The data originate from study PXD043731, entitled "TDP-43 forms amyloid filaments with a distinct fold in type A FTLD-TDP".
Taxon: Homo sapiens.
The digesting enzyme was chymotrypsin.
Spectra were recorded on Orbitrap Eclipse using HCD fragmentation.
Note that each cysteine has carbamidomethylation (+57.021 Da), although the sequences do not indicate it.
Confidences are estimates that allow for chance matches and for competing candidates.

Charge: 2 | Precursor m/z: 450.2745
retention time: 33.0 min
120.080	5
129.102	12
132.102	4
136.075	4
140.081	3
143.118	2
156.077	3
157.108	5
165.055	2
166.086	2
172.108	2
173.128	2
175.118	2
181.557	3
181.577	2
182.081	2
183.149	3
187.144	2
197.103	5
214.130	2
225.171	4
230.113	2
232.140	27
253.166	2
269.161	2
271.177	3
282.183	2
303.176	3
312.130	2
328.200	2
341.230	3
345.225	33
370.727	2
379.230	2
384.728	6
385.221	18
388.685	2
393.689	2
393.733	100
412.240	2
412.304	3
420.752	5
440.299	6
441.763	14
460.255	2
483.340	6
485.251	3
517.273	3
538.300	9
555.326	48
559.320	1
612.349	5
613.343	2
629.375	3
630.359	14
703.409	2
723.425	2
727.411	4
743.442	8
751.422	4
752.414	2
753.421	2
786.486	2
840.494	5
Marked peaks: 555.326 b5 | 345.225 y3 | 441.763 prec-NH3++ | 630.359 y6 | 538.300 b5-NH3 | 743.442 y7 | 384.728 b7++ | 440.299 b4 | 612.349 b6 | 751.422 b7-NH3 | 132.102 y1 | 412.304 a4 | 271.177 y2-NH3 | 341.230 b3 | 460.255 y4 | 253.166 b2-NH3 | 269.161 b5-H2O++ | 328.200 y3-NH3 | 559.320 y5
Best candidate: RLAVDGRL - near certain
Modified residues: none | Monoisotopic mass: 898.5348 Da | Error: -0.4 ppm | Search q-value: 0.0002 | Protein: Guanine nucleotide-binding protein-like 1 (GNL1, P36915) | Protein positions: 507-514